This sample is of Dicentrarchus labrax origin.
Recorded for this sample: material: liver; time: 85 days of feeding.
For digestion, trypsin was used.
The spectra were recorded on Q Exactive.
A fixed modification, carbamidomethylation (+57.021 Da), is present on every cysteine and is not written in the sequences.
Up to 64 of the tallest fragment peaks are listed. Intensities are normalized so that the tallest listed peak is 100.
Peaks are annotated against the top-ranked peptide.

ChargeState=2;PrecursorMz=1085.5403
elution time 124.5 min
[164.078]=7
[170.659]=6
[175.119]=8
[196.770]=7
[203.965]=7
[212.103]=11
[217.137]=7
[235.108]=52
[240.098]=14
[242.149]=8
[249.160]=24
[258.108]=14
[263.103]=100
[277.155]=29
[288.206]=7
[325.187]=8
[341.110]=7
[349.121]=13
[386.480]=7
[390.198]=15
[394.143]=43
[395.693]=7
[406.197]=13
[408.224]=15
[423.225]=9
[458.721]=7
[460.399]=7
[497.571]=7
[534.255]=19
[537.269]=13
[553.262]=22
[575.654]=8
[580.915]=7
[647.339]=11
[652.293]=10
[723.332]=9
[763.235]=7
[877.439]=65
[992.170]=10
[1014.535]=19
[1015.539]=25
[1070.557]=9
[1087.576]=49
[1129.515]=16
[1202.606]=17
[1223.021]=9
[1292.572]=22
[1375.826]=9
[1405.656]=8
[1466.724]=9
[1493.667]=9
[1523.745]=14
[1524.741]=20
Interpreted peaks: {"390.198": "y3 +NEK", "553.262": "y4 +Y", "877.439": "y7 +PNI", "1087.576": "y9 +PL", "1202.606": "y10 +D", "1466.724": "y12 +TY", "1523.745": "y13 +G", "277.155": "b2 +YL", "406.197": "b3 +E", "534.255": "b4 +Q", "647.339": "b5 +L", "1070.557": "y9-NH3", "249.160": "a2", "325.187": "internal LPN", "423.225": "internal DPLP", "1524.741": "y13 isotope"}
Assignment: YLEQLGTYDPLPNIYNEK (confident, 99%)
Mods: none; Mass error: +1.4 ppm; Matched intensity: 38%; Bond coverage: 10 of 17; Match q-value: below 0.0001; Species: Dicentrarchus labrax; Observed mass: 2169.066 Da